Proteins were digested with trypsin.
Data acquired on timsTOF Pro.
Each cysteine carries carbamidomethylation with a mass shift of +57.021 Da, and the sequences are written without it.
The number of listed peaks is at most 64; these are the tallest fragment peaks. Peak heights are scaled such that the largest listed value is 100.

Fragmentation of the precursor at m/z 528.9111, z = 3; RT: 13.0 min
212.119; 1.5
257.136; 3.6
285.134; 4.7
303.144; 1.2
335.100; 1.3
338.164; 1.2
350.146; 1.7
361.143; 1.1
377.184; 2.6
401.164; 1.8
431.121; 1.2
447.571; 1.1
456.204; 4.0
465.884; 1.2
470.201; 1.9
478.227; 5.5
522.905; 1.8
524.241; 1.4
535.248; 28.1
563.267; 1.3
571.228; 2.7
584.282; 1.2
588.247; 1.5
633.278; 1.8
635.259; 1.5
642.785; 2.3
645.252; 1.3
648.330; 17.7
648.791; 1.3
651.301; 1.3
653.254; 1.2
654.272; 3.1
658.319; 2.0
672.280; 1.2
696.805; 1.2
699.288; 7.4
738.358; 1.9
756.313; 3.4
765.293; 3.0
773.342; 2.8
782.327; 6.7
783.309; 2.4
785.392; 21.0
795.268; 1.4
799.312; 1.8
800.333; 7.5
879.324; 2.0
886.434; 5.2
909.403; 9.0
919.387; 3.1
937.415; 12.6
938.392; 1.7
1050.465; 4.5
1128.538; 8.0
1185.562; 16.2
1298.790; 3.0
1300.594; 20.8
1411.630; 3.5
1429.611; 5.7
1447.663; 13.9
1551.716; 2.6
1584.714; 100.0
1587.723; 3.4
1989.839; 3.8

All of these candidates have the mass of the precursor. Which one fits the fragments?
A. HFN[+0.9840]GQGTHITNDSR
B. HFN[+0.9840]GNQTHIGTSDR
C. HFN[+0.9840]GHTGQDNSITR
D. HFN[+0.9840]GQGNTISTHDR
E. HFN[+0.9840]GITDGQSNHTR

HFN[+0.9840]GNQTHIGTSDR, listed as B. Counting the matched b and y ions gives 6 for A, 16 for B, 5 for C, 6 for D and 5 for E.

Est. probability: 0.95
Identified fragments: a2 257.136, b2 285.134, b6++ 350.146, y3 377.184, y4 478.227, precursor-H2O+++ 522.905, y5 535.248, b5 571.228, y11-H2O++ 584.282, y6 648.330, b13-H2O++ 696.805, b6 699.288, b7-H2O 782.327, b7-NH3 783.309, y7 785.392, b7 800.333, y8 886.434, b8-H2O 919.387, b9 1050.465, y10 1128.538, y11 1185.562, y12 1300.594, y13 1447.663, precursor 1584.714